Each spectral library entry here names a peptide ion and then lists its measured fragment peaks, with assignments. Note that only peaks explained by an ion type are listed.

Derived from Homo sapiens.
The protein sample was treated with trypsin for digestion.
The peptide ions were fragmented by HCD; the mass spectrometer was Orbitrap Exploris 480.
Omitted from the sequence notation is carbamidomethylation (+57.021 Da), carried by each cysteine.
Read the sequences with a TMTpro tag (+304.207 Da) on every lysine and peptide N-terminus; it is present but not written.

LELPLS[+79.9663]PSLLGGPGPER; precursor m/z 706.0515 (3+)
BEGIN PEAKS
167.082	8 = PS-H2O internal
175.119	9 = y1
185.092	5 = PS internal
280.166	12 = PSL-H2O internal
298.176	4 = PSL internal
305.215	8 = tag ion
384.188	3 = y3-NH3
390.304	4 = a1
401.215	3 = y3
418.298	19 = b1
538.264	3 = y5-NH3
547.341	59 = b2
555.289	13 = y5
574.805	4 = y12-H3PO4++
595.283	4 = y6-NH3
612.312	14 = y6
632.431	12 = a3
652.308	5 = y7-NH3
660.425	100 = b3
669.332	69 = y7
782.416	44 = y8
870.562	9 = b5
895.503	19 = y9
939.584	14 = b6-H3PO4
982.533	16 = y10
1079.582	9 = y11
1261.689	9 = y13-H3PO4
1358.742	6 = y14-H3PO4
END PEAKS
Confidence: secure, 99%

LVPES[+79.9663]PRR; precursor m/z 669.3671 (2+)
BEGIN PEAKS
175.119	27 = y1
305.215	12 = tag ion
390.304	8 = a1
411.246	5 = y3-NH3
418.298	31 = b1
428.273	14 = y3
497.294	12 = y4-H3PO4
517.367	40 = b2
533.323	6 = b7-H3PO4++
620.380	100 = p-H3PO4++
723.390	16 = y6-H3PO4
743.462	11 = b4
812.484	12 = b5-H3PO4
821.366	6 = y6
822.457	7 = y7-H3PO4
END PEAKS
Confidence: secure, 99%